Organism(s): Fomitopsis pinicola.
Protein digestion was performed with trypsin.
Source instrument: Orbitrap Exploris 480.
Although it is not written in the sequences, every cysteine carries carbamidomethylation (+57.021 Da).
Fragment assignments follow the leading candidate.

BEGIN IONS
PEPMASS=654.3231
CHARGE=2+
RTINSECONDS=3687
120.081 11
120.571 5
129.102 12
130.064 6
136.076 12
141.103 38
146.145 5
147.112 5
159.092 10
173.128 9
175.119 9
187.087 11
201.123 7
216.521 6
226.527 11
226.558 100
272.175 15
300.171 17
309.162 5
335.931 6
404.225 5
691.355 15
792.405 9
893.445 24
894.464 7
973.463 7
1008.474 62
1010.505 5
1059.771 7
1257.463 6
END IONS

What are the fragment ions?
175.12,y1 +R
404.23,y3 +TQ
691.36,y5 +TW
792.41,y6 +T
893.45,y7 +T
1008.47,y8 +D
300.17,b2 +LW
272.18,a2
159.09,imm(W)

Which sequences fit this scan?
LWDTTTWTQR 99%

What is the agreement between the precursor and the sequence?
Calculation gives m/z 654.3226, hence an error of +0.8 ppm.

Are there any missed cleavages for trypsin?
Zero.